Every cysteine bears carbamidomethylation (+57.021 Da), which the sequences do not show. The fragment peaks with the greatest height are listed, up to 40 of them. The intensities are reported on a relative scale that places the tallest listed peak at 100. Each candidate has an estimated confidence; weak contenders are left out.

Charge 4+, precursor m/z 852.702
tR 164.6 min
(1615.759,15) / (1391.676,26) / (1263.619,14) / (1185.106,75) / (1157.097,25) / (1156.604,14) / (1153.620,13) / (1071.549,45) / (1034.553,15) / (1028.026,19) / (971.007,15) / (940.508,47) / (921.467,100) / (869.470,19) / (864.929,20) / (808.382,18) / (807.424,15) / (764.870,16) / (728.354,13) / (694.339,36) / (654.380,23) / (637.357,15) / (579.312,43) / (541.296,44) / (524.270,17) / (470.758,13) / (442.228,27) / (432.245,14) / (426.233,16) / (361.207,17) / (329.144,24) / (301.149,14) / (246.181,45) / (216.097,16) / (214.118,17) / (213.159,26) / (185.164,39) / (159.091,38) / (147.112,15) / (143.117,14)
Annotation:
147.112 → y1+
246.181 → y2+
361.207 → y3+
432.245 → y4+
579.312 → y5+
694.339 → y6+
807.424 → y7+
921.467 → y8+
1034.553 → y9+
1263.619 → y11+
1391.676 → y13+
764.870 → y14++
1615.759 → y15+
808.382 → y15++
864.929 → y16++
971.007 → y18++
1028.026 → y19++
1071.549 → y20++
1156.604 → y22++
1185.106 → y23++
213.159 → b2+
442.228 → b4+
541.296 → b5+
654.380 → b6+
869.470 → b8+
940.508 → b9+
1153.620 → b12+
524.270 → b5-NH3+
637.357 → b6-NH3+
185.164 → a2+
214.118 → internal NV
216.097 → internal SQ
301.149 → internal SNV
329.144 → internal VDN
1157.097 → y22++ isotope
Putative IDs:
#1 LVDNVLSQAVGGISNVILSHGANDINLDFADVK: very high
Mods: none
Calculated monoisotopic mass: 3406.7732 Da
Cleavages seen: 26 of 32

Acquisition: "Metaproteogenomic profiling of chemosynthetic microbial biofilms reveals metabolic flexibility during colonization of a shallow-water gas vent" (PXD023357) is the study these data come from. Sample details: organism: microbial mat metagenome (Epsilon- and Gammaproteobacteria); material: filamentous microbial biofilm; setting: shallow-water marine gas vent, about 3 m depth; extract: total protein, Laemmli buffer and urea, in-gel trypsin digest; method: label-free nanoLC-MS/MS, C18, Q Exactive HF, data-dependent acquisition. Digestion of the proteins employed trypsin.